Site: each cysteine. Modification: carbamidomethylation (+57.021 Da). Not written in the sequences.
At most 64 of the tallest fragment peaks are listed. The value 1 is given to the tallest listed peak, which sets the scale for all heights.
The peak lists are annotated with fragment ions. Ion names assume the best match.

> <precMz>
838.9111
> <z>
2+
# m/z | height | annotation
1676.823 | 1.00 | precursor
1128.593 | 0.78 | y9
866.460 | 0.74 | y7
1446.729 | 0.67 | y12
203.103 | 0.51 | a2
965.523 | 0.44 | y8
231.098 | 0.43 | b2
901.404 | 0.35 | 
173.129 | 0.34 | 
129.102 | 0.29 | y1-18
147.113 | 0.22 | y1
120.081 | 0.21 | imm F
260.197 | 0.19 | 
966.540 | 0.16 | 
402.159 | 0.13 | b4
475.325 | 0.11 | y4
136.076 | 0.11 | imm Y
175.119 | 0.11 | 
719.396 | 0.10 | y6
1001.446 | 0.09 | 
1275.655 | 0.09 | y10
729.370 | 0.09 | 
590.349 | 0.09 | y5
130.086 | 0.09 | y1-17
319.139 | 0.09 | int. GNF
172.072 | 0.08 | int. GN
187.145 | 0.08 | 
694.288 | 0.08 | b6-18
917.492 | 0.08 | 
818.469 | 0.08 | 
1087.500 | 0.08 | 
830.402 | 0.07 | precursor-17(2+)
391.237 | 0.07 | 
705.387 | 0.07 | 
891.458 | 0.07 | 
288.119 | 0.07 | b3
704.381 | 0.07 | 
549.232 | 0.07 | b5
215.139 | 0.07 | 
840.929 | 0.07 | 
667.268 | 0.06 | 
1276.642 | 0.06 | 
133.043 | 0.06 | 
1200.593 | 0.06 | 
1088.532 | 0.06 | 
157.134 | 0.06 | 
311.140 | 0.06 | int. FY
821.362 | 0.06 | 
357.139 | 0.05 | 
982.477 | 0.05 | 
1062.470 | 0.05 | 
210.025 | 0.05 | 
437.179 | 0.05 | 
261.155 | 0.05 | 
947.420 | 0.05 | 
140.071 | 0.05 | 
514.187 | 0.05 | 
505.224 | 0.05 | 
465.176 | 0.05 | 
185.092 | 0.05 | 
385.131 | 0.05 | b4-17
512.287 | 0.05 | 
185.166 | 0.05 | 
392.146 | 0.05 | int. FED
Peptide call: TEGNFYVFEDLSKK (very strong)
PTMs: none; Formula: C77H113N17O25; Precursor error: -1.0 ppm; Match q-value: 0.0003; Observed mass: 1675.808 Da; Stretches of unproven order: T1-E2, L11-K13

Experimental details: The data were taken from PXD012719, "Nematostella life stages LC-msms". Source species: Nematostella vectensis. The enzyme used for digestion was trypsin. Run on Q Exactive. Peaks come from MaxQuant's processed lists, in which most multiply charged fragments are given as 1+.